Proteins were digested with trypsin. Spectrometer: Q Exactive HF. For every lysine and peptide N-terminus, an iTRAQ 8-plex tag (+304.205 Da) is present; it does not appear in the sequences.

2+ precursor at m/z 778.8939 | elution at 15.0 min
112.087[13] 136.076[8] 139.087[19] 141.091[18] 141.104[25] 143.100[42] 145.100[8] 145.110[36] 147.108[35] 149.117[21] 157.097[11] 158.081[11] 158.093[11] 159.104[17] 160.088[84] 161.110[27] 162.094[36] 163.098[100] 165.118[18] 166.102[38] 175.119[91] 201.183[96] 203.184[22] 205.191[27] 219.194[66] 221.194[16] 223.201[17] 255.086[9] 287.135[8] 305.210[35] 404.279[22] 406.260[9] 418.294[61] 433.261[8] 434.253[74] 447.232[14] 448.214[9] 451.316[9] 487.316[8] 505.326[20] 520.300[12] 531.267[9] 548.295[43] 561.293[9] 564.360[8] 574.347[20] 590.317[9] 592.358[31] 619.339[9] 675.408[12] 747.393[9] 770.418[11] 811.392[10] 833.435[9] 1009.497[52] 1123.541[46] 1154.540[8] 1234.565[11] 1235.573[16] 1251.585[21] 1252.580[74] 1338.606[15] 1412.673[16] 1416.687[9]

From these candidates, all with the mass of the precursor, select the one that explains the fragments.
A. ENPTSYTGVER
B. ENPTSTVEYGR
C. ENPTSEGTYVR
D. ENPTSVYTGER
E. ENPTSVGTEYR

A
Count of matched b and y ions: 9 for A, 7 for B, 7 for C, 7 for D and 7 for E.

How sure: almost certain, 99%
Peak assignments:
175.119: y1
434.253: b1
1009.497: y9
1123.541: y10
548.295: b2
305.210: intact tag
112.087: imm. R-NH3
520.300: a2
158.093: y1-NH3
811.392: y7
833.435: b5
406.260: a1
561.293: y5
531.267: b2-NH3
448.214: y8-NH3²⁺
136.076: imm. Y
287.135: y2-NH3
1154.540: b8